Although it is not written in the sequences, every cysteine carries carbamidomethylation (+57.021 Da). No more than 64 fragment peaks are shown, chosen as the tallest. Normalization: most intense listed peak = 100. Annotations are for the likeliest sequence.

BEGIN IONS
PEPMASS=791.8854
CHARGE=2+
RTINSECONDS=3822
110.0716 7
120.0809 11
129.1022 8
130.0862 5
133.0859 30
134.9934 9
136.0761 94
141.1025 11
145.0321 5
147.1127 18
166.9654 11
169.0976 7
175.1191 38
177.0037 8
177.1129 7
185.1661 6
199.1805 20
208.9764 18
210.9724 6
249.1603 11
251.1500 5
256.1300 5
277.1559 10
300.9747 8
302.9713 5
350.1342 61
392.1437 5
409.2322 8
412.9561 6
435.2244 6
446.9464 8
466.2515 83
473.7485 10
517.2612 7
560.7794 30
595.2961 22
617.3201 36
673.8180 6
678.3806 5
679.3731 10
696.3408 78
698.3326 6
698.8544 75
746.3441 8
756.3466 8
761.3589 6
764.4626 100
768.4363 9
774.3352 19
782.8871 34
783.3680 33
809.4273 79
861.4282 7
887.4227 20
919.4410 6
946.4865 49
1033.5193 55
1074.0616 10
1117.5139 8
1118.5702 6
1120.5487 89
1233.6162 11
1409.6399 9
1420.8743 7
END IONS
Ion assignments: {"y1 +R": 175.1191, "y3 +PH": 409.2322, "y4 +G": 466.2515, "y5 +E": 595.2961, "y6 +T": 696.3408, "y7 +L": 809.4273, "y8 +H": 946.4865, "y8++": 473.7485, "y9 +S": 1033.5193, "y9++": 517.2612, "y10 +S": 1120.5487, "y10++": 560.7794, "y11++ +L": 617.3201, "y12++ +Y": 698.8544, "b3 +ADY": 350.1342, "b7": 774.3352, "b8 +L": 887.4227, "b10 +TE": 1117.5139, "a7": 746.3441, "parent-H2O++": 782.8871, "parent-NH3++": 783.3680, "internal YL-CO": 249.1603, "internal HL": 251.1500, "internal YL": 277.1559, "imm(H)": 110.0716, "imm(Y)": 136.0761}
Proposed sequence: ADYLSSHLTEGPHR
Posterior probability: 0.99
Next best: none
PTMs: none
Elemental formula: C68H103N21O23
Calculated monoisotopic mass: 1581.7536 Da
Protein's organism: Homo sapiens

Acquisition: The specimen is from Homo sapiens. Fragmentation: HCD.